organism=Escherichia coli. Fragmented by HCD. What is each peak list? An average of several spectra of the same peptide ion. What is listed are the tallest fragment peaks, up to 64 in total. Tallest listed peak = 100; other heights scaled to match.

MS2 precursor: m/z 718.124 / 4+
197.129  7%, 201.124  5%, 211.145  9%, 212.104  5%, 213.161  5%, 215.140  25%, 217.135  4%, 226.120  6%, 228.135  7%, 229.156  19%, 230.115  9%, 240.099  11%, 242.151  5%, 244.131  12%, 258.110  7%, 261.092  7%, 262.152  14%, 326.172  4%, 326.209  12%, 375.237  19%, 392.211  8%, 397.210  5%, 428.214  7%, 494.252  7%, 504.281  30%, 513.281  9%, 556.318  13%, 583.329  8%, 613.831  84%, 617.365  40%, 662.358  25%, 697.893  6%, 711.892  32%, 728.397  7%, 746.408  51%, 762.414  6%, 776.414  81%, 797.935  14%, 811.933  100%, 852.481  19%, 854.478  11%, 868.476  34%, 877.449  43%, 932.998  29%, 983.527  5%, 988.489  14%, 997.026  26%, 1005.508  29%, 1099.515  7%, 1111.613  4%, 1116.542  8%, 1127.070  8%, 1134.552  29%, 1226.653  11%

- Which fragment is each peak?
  {"int(PV)": 197.129, "int(LS)": 201.124, "int(EQ-28)": 230.115, "int(EQ-18)": 240.099, "y4-17^2": 244.131, "int(EQ)": 258.110, "int(ME)": 261.092, "y2": 262.152, "int(PVE)": 326.172, "y3": 375.237, "int(PVEA)": 397.210, "y8-18^2": 494.252, "y4": 504.281, "b4": 513.281, "b9^2": 556.318, "b10^2": 613.831, "y5": 617.365, "b11^2": 662.358, "b12^2": 711.892, "y6-18": 728.397, "y6": 746.408, "b13^2": 776.414, "b14^2": 811.933, "b15^2": 868.476, "y7": 877.449, "b16^2": 932.998, "y8-17": 988.489, "b17^2": 997.026, "y8": 1005.508, "y9-18": 1116.542, "b19^2": 1127.070, "y9": 1134.552, "b10": 1226.653}

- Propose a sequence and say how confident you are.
  IRQDIIRTDDPVEAIEQMEIELSR (very strong)

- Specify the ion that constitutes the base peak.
  The peak at m/z 811.933 is b14^2: the first 14 residues (IRQDIIRTDDPVEA), charge 2+.

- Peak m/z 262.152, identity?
  The ion y2 gives the peak at m/z 262.152; it corresponds to the last 2 residues (SR), charge 1+.

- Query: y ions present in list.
  y2, y3, y4, y5, y6, y7, y8 and y9.

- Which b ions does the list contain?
  b4, b9, b10, b11, b12, b13, b14, b15, b16, b17 and b19.